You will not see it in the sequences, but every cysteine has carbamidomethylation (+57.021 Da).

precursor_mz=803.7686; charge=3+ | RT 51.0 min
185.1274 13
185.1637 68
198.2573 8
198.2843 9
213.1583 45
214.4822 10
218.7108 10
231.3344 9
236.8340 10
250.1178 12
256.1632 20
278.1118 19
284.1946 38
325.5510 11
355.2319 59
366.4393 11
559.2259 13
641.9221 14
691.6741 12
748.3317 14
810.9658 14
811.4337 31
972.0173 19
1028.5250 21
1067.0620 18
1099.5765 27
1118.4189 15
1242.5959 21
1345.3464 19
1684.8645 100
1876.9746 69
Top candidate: VIAAIEQPQDVM[+15.9949]VVSSRPIGQR
Certainty: possible
Alternative assignments: none
Marked peaks: y15 at 1684.8645, b2 at 213.1583, b3 at 284.1946, b4 at 355.2319, a2 at 185.1637, int IA at 185.1274, int IAA at 256.1632

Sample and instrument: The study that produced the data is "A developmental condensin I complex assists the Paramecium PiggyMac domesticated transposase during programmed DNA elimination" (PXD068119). The biological source of the sample is Paramecium tetraurelia. Enzyme: trypsin. Analysis was carried out on timsTOF Pro 2.